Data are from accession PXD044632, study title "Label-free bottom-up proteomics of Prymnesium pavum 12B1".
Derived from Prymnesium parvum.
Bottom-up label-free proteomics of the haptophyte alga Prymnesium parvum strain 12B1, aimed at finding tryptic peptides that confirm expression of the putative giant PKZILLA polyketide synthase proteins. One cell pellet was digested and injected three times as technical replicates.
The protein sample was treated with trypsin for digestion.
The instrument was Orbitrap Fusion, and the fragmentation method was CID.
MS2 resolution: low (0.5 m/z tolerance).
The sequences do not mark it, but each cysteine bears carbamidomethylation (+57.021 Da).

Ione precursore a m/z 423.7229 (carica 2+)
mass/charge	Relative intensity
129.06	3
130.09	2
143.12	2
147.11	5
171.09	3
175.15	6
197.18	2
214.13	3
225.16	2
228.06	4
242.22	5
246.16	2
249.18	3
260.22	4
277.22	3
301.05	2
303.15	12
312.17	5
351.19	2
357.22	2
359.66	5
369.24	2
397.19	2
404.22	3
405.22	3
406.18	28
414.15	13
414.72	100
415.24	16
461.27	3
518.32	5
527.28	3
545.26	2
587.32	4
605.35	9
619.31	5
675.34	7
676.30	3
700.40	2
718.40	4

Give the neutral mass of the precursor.
Applying (m/z − 1.00728) × 2 yields 845.431 Da.

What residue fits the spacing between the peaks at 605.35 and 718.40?
Peak-to-peak difference 113.05; matches leucine or isoleucine (L/I), residue mass 113.08.

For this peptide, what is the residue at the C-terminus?
Arginine [R].

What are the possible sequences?
#1 QLSGGTQR (secure)

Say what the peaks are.
| m/z | ion |
|---|---|
| 175.15 | y1 |
| 303.15 | y2 |
| 404.22 | y3 |
| 461.27 | y4 |
| 518.32 | y5 |
| 605.35 | y6 |
| 718.40 | y7 |
| 242.22 | b2 |
| 587.32 | y6-H2O |
| 700.40 | y7-H2O |
| 225.16 | b2-NH3 |
| 312.17 | b3-NH3 |
| 369.24 | b4-NH3 |
| 527.28 | b6-NH3 |
| 214.13 | a2 |
| 414.72 | parent-H2O++ |

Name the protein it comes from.
ABC transporter domain-containing protein (AB1Y20_007515, A0AB34IVG1), residues 1467 to 1474; it is shared, with other genes numbering 2.

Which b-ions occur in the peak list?
b2.

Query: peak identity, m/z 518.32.
The identity of the m/z 518.32 peak is y5: the last 5 residues (GGTQR), charge 1+.

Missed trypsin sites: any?
None present.